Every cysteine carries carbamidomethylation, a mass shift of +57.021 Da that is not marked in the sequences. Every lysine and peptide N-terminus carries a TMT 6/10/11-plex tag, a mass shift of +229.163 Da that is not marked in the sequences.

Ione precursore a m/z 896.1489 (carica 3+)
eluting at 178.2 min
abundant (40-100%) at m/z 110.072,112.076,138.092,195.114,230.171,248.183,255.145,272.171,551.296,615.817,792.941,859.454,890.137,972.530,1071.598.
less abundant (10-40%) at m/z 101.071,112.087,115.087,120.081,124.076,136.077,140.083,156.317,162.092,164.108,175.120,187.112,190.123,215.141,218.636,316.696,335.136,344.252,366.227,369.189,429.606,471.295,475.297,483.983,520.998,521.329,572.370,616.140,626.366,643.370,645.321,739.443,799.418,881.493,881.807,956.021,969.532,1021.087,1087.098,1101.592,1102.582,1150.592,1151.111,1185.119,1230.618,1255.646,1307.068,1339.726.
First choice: RAGELTEDEVERVITIMQNPR with an M+1 precursor, 99%
Molecular formula: C110[13C]4H194N33[15N]O38S | Bonds covered: 10 of 20 | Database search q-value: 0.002 | Neutral mass: 2685.425 Da (M+1 peak)
Peak assignments: 101.071 = immonium Q; 112.087 = immonium R-NH3; 175.120 = y1+; 215.141 = internal LT; 230.171 = tag ion; 255.145 = y2-NH3+; 272.171 = y2+; 369.189 = y3-NH3+; 551.296 = b8++; 615.817 = b9++; 643.370 = b4+; 645.321 = y5+; 739.443 = b5-NH3+; 792.941 = y13++; 799.418 = b12-NH3++; 859.454 = y7+; 890.137 = precursor-NH3+++; 956.021 = b15-NH3++; 969.532 = b7-NH3+; 972.530 = y8+; 1021.087 = b16++; 1071.598 = y9+; 1101.592 = b8+; 1150.592 = b18++; 1230.618 = b9+; 1339.726 = y11-NH3+

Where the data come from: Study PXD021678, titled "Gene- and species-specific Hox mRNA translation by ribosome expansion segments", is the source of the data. Material from Mus musculus was analysed. 4xS1m aptamer RNA affinity pulldown from cryomilled lysates, RNase A elution, reduction/alkylation, trypsin digestion, C18 desalting, TMT 6plex labelling; nano-UPLC C18 180 min gradient, Orbitrap Elite data-dependent top-15 HCD. Proteins were cut into peptides with trypsin. Mass spectrometer LTQ Orbitrap Elite, fragmentation HCD.